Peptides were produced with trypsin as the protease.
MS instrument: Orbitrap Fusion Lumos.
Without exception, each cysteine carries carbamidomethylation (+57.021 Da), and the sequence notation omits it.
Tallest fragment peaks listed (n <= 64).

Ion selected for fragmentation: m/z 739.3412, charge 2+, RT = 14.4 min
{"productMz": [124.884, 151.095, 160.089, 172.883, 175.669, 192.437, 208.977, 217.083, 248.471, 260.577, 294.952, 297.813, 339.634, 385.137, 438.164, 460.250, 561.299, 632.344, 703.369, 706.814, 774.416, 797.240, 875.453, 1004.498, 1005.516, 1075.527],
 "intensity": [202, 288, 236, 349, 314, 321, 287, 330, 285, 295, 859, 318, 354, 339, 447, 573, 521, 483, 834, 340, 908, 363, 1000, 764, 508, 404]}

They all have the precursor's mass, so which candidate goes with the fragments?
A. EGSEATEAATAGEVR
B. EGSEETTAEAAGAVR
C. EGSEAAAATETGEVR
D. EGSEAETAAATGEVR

Final answer: D, EGSEAETAAATGEVR. In terms of matched b and y ions, the counts are 6 for A, 1 for B, 4 for C and 8 for D.

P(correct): 99%
Peak labels: 460.250 -> y4; 561.299 -> y5; 632.344 -> y6; 703.369 -> y7; 774.416 -> y8; 875.453 -> y9; 1004.498 -> y10; 1075.527 -> y11; 385.137 -> b4-H2O; 217.083 -> int. SE